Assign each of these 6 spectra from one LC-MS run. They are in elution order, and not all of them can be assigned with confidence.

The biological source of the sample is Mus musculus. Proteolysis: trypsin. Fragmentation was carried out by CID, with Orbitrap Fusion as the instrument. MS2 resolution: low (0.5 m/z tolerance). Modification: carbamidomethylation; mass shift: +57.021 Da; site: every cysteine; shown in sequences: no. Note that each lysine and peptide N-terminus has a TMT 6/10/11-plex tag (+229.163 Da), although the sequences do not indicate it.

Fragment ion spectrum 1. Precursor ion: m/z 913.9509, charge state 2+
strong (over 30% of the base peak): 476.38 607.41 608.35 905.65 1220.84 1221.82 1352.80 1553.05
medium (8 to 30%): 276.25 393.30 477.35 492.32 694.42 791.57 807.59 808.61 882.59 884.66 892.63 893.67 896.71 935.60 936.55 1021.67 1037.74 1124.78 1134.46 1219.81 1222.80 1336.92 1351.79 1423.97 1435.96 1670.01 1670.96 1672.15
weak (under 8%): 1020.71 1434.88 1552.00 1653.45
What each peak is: 276.25: y2 +TR, 476.38: y4 +AE, 791.57: y7 +SLD, 892.63: y8 +T, 1020.71: y9 +Q, 1220.84: y11 +SL, 1434.88: y13 +VD, 393.30: b1 +M(diox), 492.32: b2 +V, 607.41: b3 +D, 694.42: b4 +S, 807.59: b5 +L, 935.60: b6 +Q, 1351.79: b10, 1552.00: b12 +AE, 1219.81: b9-17, 477.35: y4+i, 608.35: b3+i, 893.67: y8+i, 936.55: b6+i
Proposed peptides:
#1 M(diox)VDSLQTSLDAETR [90%]

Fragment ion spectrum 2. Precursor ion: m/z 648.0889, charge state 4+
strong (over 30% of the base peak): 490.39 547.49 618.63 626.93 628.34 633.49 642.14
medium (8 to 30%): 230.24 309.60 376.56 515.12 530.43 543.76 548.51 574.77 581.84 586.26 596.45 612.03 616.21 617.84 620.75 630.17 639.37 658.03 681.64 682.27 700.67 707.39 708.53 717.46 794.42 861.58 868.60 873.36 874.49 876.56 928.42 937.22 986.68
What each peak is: 376.56: y1 +K, 490.39: y2 +N, 547.49: y3 +G, 618.63: y4 +A, 717.46: y5 +V, 515.12: y8(2+) +IVV, 642.14: y10(2+) +D(ca)T, 861.58: y15(2+), 708.53: b4, 868.60: b5 +C, 937.22: b15(2+), 986.68: b16(2+) +V, 530.43: y3-17, 548.51: y3+i
Proposed peptides:
#1 IHLDCPGSTPDTIVVVAGNK + a calcium ion in place of two protons (+37.947 Da) (site open) [40%]

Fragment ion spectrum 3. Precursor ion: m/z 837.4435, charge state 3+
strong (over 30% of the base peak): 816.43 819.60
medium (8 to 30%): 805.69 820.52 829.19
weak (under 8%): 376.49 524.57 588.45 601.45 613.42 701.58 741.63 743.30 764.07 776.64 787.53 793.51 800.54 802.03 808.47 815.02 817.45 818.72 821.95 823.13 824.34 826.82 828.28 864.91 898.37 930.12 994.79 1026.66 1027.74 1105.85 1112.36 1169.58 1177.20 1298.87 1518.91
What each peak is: 376.49: y1 +K, 743.30: y11(2+), 613.42: b4, 741.63: b6 +AG, 1026.66: b9 +VGE, 930.12: b17(2+), 994.79: b18(2+) +E, 815.02: b15-18(2+)
Proposed peptides:
#1 AVNVAGVGEPGEVTDVIEM(ox)K + a sodium ion in place of a proton (+21.982 Da) (site open) [40%]

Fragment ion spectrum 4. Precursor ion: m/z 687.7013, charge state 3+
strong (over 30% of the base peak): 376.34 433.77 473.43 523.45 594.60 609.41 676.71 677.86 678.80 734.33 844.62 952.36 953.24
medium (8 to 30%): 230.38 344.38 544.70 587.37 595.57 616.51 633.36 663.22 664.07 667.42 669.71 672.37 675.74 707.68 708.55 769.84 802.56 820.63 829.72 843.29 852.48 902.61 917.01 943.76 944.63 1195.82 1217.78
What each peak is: 376.34: y1 +K, 523.45: y2 +F, 594.60: y3 +A, 707.68: y4 +L, 844.62: y5 +H, 802.56: y12(2+), 344.38: b1 +N, 1217.78: b9, 609.41: b9(2+), 734.33: b11(2+) +HL, 769.84: b12(2+) +A, 595.57: y3+i
Proposed peptides:
#1 NNGAGYFLEHLAFK plus a sodium ion in place of a proton (+21.982 Da), site not determined [90%]

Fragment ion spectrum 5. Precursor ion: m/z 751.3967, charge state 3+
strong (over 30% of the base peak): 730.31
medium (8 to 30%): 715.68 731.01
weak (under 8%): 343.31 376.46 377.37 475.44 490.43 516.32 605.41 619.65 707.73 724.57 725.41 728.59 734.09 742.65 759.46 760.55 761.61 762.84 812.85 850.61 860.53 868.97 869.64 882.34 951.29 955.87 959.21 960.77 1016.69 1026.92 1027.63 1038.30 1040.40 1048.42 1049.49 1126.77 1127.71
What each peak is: 516.32: y4, 343.31: b1 +I, 490.43: b2 +F, 759.46: b5 +PGD, 868.97: b14(2+), 760.55: b5+i
Proposed peptides:
#1 IFPGDTILETGEVIPPM(ox)R with a sodium ion in place of a proton (+21.982 Da) (unlocalised) [35%]

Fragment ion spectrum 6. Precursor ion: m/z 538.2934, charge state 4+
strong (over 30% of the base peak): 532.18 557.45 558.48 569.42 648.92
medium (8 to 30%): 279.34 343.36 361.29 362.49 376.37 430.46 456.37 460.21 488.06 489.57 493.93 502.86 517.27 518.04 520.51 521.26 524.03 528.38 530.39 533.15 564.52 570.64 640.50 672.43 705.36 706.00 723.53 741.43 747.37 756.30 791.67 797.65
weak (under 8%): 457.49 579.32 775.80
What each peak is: 361.29: y3 +SVR, 460.21: y4 +V, 557.45: y5 +P, 279.34: y5(2+), 672.43: y6 +D, 648.92: y11(2+), 705.36: y12(2+) +I, 791.67: y14(2+) +AT, 343.36: b1 +L, 456.37: b2 +L, 569.42: b3 +L, 640.50: b4 +A, 797.65: b12(2+), 723.53: b5-18, 457.49: b2+i, 558.48: y5+i
Proposed peptides:
#1 LLLATISEQELDPVSVR with a calcium ion in place of two protons (+37.947 Da) (unlocalised) [90%]